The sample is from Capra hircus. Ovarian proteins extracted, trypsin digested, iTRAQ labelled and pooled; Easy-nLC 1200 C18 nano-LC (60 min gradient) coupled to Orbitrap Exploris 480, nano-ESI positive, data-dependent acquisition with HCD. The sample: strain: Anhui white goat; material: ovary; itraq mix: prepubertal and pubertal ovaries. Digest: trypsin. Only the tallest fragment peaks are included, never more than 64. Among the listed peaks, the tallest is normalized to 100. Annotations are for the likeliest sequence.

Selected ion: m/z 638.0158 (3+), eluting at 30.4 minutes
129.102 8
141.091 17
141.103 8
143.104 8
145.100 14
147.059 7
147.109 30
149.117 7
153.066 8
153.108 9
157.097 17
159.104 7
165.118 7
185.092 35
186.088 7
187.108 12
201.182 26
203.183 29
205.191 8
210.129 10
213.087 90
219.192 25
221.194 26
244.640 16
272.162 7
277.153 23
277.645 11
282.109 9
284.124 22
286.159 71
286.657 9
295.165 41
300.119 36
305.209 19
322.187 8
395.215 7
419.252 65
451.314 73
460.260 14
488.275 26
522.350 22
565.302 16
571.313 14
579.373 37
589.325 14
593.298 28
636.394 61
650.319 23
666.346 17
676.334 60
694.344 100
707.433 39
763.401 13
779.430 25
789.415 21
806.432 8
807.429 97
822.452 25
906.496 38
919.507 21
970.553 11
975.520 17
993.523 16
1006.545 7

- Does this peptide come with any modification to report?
  Modified: yes (an iTRAQ 8-plex tag on the N-terminus, propionamide on C2 and an iTRAQ 8-plex tag on K13).

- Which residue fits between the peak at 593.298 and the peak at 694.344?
  Delta = 101.046; match: threonine (T) (residue mass 101.048).

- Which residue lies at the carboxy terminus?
  K = lysine.

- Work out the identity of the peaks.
  y1 at 451.314; y2 at 522.350; y3 at 579.373; y4 at 636.394; y5 at 707.433; y6 at 822.452; y7 at 919.507; y7^2+ at 460.260; y8 at 1006.545; b1 at 419.252; b2 at 593.298; b3 at 694.344; b4 at 807.429; b5 at 906.496; b6 at 993.523; b3-H2O at 676.334; b4-H2O at 789.415; b6-H2O at 975.520; a2 at 565.302; a3 at 666.346; a4 at 779.430; internal SP-CO at 157.097; internal SP at 185.092; internal VS at 187.108; internal PD at 213.087; internal PDA at 284.124; internal SPD at 300.119; whole tag at 305.209

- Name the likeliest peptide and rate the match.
  [iTRAQ8plex]-NC[Propionamide]TIVSPDAGGAK[iTRAQ8plex]
Estimated probability: 0.90

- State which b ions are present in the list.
  b1, b2, b3, b4, b5 and b6.

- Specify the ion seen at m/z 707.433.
  m/z 707.433 is labelled y5, which refers to the last 5 residues (AGGAK), charge 1+.